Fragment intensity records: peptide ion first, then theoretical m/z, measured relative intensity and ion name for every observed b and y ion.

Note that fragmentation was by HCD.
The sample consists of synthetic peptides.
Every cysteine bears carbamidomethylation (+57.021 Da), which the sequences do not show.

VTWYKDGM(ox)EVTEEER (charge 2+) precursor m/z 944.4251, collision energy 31
175.119; 364 = y(1)+
201.123; 216 = b(2)+
304.162; 364 = y(2)+
387.203; 216 = b(3)+
433.204; 135 = y(3)+
562.247; 135 = y(4)+
663.294; 446 = y(5)+
669.796; 459 = y(11)++
751.327; 446 = y(12)++
762.363; 297 = y(6)+
844.367; 648 = y(13)++
891.405; 297 = y(7)+
894.891; 405 = y(14)++
1095.462; 661 = y(9)+
1210.489; 999 = y(10)+
1338.584; 351 = y(11)+
1501.647; 216 = y(12)+

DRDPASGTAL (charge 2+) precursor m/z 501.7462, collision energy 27
132.102; 480 = y(1)+
203.139; 599 = y(2)+
272.135; 40 = b(2)+
278.130; 20 = b(5)++
304.187; 30 = y(3)+
321.646; 50 = b(6)++
350.156; 40 = b(7)++
361.208; 20 = y(4)+
387.162; 120 = b(3)+
400.680; 240 = b(8)++
436.199; 70 = b(9)++
448.240; 30 = y(5)+
484.215; 30 = b(4)+
555.252; 500 = b(5)+
616.330; 20 = y(7)+
642.284; 300 = b(6)+
699.306; 370 = b(7)+
800.353; 999 = b(8)+
871.390; 869 = b(9)+

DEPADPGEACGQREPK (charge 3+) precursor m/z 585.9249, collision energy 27
244.166; 62 = y(2)+
245.077; 156 = b(2)+
473.232; 16 = y(8)++
614.791; 765 = y(11)++
672.304; 187 = y(12)++
707.823; 172 = y(13)++
756.349; 999 = y(14)++

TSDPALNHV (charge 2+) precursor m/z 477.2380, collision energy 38
118.086; 40 = y(1)+
189.087; 360 = b(2)+
255.145; 999 = y(2)+
304.114; 90 = b(3)+
325.685; 410 = y(6)++
369.188; 480 = y(3)+
383.198; 40 = y(7)++
482.272; 280 = y(4)+
553.309; 430 = y(5)+
650.362; 669 = y(6)+
765.389; 60 = y(7)+
852.421; 30 = y(8)+

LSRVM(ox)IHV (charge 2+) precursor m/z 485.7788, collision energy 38
118.086; 147 = y(1)+
201.123; 115 = b(2)+
255.145; 999 = y(2)+
302.168; 197 = b(5)++
357.224; 311 = b(3)+
368.229; 65 = y(3)+
427.239; 65 = b(7)++
456.293; 279 = b(4)+
603.328; 802 = b(5)+
716.412; 639 = b(6)+
853.471; 49 = b(7)+

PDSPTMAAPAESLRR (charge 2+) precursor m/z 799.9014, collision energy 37
175.119; 320 = y(1)+
213.087; 160 = b(2)+
300.119; 150 = b(3)+
414.738; 20 = y(7)++
450.257; 80 = y(8)++
498.219; 30 = b(5)+
531.336; 80 = y(4)+
551.295; 50 = y(10)++
601.819; 50 = y(11)++
650.346; 180 = y(12)++
693.862; 999 = y(13)++
700.297; 30 = b(7)+
751.375; 60 = y(14)++
828.469; 230 = y(7)+
899.506; 110 = y(8)+
970.543; 90 = y(9)+
1101.583; 60 = y(10)+
1202.631; 30 = y(11)+
1424.684; 20 = b(14)+

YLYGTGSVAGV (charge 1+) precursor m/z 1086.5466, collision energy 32
118.086; 30 = y(1)+
175.108; 60 = y(2)+
246.145; 210 = y(3)+
277.155; 999 = b(2)+
345.213; 70 = y(4)+
432.245; 50 = y(5)+
440.218; 180 = b(3)+
489.267; 40 = y(6)+
497.239; 160 = b(4)+
598.287; 210 = b(5)+
647.336; 190 = y(8)+
655.309; 160 = b(6)+
742.341; 190 = b(7)+
810.399; 150 = y(9)+
841.409; 100 = b(8)+
912.446; 60 = b(9)+